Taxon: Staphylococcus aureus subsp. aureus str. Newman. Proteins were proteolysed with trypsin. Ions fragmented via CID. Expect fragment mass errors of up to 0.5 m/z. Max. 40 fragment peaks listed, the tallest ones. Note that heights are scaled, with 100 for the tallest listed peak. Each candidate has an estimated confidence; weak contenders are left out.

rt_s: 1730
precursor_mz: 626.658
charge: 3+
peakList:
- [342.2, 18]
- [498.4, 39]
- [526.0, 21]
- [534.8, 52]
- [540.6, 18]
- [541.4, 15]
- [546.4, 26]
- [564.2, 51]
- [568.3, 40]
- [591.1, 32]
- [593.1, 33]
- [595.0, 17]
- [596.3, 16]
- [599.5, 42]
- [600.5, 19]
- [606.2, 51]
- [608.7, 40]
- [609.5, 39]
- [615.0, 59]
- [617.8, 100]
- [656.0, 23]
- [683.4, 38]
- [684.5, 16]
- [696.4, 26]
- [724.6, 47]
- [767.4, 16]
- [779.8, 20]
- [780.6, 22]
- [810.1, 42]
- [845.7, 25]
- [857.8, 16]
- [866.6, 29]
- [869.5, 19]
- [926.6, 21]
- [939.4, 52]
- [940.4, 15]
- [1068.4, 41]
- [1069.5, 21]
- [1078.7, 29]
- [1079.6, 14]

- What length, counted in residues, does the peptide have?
  Residues: 17.

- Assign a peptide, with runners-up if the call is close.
  1. TSNQHIVQTWHASGALK (99%)

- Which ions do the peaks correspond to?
  y7^2+ (342.2) | b15^3+ (540.6) | y6 (546.4) | y15^3+ (564.2) | b5 (568.3) | y16^3+ (593.1) | y11^2+ (599.5) | y12^2+ (656.0) | y7 (683.4) | y7 M+1 (684.5) | y13^2+ (724.6) | b7 (780.6) | b15^2+ (810.1) | y15^2+ (845.7) | b16^2+ (866.6) | y8 (869.5)

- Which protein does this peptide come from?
  Teichoic acid biosynthesis protein B (tagB, A0A0H3K6K9), residues 111 to 127.

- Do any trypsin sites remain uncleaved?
  No, none.

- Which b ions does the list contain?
  b5, b7, b15 and b16.

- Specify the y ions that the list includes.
  y6, y7, y8, y11, y12, y13, y15 and y16.